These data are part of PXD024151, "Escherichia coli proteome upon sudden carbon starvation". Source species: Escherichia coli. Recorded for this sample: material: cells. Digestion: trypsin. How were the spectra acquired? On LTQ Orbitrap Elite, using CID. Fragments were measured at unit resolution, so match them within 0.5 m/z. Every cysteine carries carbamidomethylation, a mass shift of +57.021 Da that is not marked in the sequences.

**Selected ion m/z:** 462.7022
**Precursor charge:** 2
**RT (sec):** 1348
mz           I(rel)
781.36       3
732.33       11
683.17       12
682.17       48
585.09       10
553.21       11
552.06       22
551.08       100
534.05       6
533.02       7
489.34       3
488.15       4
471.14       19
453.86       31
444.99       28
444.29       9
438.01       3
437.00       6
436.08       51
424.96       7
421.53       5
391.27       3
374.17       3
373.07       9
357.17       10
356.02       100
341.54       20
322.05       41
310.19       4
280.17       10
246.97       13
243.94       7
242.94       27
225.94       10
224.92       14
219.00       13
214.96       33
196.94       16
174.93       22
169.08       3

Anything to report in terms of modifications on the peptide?
Yes, it carries oxidation on M6.

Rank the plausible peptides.
ELMDNM(+15.99)R (almost certain)

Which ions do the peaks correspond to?
- y1, 174.93
- a2, 214.96
- b2-H2O, 224.92
- b2, 242.94
- y2, 322.05
- y5²⁺, 341.54
- b3-H2O, 356.02
- b3-H2O+i, 357.17
- y3, 436.08
- y3+i, 437.00
- precursor-H2O²⁺, 453.86
- b4-H2O, 471.14
- y4-H2O, 533.02
- y4, 551.08
- y4+i, 552.06
- b5-H2O, 585.09
- y5, 682.17
- y5+i, 683.17